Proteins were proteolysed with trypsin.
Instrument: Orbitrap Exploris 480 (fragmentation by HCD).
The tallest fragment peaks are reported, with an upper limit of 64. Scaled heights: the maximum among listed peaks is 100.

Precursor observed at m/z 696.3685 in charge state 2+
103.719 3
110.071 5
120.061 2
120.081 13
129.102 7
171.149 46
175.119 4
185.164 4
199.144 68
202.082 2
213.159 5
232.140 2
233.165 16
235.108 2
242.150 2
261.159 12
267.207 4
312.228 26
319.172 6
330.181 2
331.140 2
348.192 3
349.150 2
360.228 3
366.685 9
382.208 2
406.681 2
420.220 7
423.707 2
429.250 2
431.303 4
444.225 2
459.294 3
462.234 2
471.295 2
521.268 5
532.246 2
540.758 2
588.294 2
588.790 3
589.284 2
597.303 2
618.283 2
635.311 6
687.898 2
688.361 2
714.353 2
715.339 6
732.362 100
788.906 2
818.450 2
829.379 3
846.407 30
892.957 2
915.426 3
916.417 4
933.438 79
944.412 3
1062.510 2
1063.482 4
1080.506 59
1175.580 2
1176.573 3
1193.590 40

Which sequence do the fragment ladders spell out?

The neutral mass is 1390.722 Da for the 2+ precursor at m/z 696.3685.

With water plus a proton (19.018) as the starting point, the y ladder from the C-terminus reads:
y1 175.119: +156.101 = R
y2 232.140: +57.021 = G
y3 319.172: +87.032 = S
y4 420.220: +101.048 = T
y5 521.268: +101.048 = T
y6 635.311: +114.043 = N
y7 732.362: +97.051 = P
y8 846.407: +114.045 = N
y9 933.438: +87.031 = S
y10 1080.506: +147.068 = F
y11 1193.590: +113.084 = L/I
Taking the last y ion from MH+ leaves 198.14 = a mass that would fit V + V

Series: b; read from: N-terminus; start: a proton (1.007):
b2 199.144: +198.137 = a mass that would fit V + V
b3 312.228: +113.084 = L/I
b4 459.294: +147.066 = F

So far the sequence reads <gap 198.137>LFSNPNTTSGR, with masses in place of the unread parts. Mass does not tell L from I, so L stands for either.

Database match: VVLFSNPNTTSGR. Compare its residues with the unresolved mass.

198.137 = VV (calculated 198.137)
Whole peptide: calculated 1390.720 Da, measured 1390.722.

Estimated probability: 99%
Matched peaks:
immonium F: 120.081
a2+: 171.149
y1+: 175.119
int. VL-CO: 185.164
b2+: 199.144
int. SN: 202.082
int. VL: 213.159
y2+: 232.140
int. LF-CO: 233.165
int. FS: 235.108
int. LF: 261.159
b3+: 312.228
y3+: 319.172
int. LFS-H2O: 330.181
int. FSN-H2O: 331.140
int. LFS: 348.192
int. FSN: 349.150
int. VLF: 360.228
y7++: 366.685
y4+: 420.220
y8++: 423.707
a4+: 431.303
b4+: 459.294
int. LFSN: 462.234
y5+: 521.268
y10-NH3++: 532.246
y10++: 540.758
y11-H2O++: 588.294
y11-NH3++: 588.790
y11++: 597.303
y6-NH3+: 618.283
y6+: 635.311
y7-H2O+: 714.353
y7-NH3+: 715.339
y7+: 732.362
y8-NH3+: 829.379
y8+: 846.407
y9-H2O+: 915.426
y9-NH3+: 916.417
y9+: 933.438
y10-NH3+: 1063.482
y10+: 1080.506
y11-H2O+: 1175.580
y11-NH3+: 1176.573
y11+: 1193.590